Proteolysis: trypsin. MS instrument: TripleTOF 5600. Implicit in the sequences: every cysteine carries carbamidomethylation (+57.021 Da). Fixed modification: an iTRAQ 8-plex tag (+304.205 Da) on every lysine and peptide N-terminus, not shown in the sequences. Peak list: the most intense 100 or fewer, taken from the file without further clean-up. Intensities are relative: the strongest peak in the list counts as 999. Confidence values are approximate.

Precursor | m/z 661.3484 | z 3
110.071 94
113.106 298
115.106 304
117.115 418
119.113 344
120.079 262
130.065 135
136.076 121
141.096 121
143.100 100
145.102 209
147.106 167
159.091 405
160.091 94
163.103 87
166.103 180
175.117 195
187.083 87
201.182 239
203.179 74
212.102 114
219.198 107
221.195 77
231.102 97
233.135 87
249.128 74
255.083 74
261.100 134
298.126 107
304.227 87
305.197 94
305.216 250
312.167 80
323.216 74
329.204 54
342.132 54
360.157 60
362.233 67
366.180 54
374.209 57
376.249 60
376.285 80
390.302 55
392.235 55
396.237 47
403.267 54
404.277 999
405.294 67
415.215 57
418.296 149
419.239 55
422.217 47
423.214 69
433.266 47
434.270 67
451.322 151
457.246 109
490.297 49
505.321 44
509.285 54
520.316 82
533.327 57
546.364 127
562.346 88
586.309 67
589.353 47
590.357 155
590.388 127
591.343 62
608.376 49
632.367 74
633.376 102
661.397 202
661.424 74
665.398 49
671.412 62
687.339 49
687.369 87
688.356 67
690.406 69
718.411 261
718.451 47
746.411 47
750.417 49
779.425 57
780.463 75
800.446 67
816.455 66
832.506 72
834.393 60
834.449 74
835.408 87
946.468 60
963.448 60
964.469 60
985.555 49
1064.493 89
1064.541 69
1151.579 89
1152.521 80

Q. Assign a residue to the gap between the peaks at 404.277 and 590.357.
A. The step is 186.080; tryptophan (W) has residue mass 186.079 and matches it.

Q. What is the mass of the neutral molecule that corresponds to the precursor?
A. First m/z − 1.00728, then × 3: 1981.023 Da.

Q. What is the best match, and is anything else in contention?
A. VWQLSTEFTEQGPR (confidence 99%)

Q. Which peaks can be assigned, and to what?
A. 175.117 y1 | 457.246 y4 | 687.339 y6 | 834.393 y7 | 963.448 y8 | 1064.493 y9 | 404.277 b1 | 590.357 b2 | 718.411 b3 | 312.167 y3-17 | 376.285 a1 | 159.091 immonium W | 113.106 tag reporter | 115.106 tag reporter | 117.115 tag reporter | 119.113 tag reporter